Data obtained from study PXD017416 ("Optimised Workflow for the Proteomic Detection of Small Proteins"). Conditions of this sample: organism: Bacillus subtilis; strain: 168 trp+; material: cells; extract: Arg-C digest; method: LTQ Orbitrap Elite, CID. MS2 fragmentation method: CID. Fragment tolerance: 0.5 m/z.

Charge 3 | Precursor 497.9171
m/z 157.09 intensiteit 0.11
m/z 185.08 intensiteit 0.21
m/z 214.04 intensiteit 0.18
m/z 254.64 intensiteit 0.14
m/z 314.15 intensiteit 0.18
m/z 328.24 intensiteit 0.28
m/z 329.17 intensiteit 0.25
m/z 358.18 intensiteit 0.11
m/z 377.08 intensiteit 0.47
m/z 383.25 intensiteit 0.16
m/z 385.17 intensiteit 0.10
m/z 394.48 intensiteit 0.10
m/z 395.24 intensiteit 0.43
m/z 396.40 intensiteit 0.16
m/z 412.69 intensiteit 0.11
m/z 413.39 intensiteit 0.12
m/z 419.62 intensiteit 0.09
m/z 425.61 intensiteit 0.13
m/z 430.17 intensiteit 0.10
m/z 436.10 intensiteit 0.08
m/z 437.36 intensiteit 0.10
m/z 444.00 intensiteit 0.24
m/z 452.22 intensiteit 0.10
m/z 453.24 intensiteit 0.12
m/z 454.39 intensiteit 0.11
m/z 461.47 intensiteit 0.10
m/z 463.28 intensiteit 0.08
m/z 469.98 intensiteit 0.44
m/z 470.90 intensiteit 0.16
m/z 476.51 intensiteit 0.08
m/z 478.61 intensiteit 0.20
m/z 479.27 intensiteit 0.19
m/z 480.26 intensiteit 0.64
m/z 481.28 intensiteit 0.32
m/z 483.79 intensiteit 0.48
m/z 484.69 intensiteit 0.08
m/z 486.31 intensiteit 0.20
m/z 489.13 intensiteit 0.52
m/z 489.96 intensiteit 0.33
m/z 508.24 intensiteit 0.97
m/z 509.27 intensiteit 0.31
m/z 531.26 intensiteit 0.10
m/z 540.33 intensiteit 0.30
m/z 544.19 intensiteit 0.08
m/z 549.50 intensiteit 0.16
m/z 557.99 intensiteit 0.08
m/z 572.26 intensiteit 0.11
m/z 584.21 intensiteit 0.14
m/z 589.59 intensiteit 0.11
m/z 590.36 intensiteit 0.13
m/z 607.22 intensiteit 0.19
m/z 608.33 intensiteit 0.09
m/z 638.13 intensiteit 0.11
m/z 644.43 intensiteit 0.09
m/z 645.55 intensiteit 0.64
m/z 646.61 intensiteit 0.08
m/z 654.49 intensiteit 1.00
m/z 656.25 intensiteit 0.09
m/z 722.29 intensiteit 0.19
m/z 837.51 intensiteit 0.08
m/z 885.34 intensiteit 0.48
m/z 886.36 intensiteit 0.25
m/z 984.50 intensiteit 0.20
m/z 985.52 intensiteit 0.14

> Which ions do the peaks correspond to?
y3 +TM[+15.9949]K	395.24
y4 +L	508.24
y4++	254.64
y5 +V	607.22
y6 +D	722.29
y7 +D	837.51
y7++	419.62
y12++	654.49
b2 +AL	185.08
b3 +E	314.15
b4 +V	413.39
b5 +G	469.98
b6 +N	584.21
b7++ +A	328.24
b9 +DD	885.34
b10 +V	984.50
b11++ +L	549.50
b5-H2O	452.22
b10-H2O++	483.79
a2	157.09
y10++ or b11-H2O++	540.33
y3 isotope	396.40
b5 isotope	470.90
y4 isotope	509.27
y5 isotope	608.33
b9 isotope	886.36
b10 isotope	985.52

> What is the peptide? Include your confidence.
ALEVGNADDVLTM[+15.9949]K (confidence 0.99)

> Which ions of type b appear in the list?
b2, b3, b4, b5, b6, b7, b9, b10 and b11.

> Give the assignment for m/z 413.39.
Ion b4 is the peak at m/z 413.39: the first 4 residues (ALEV), charge 1+.

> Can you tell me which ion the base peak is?
For m/z 654.49, the assignment is y12++: the last 12 residues (EVGNADDVLTMK), charge 2+.

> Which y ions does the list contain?
y3, y4, y5, y6, y7 and y12.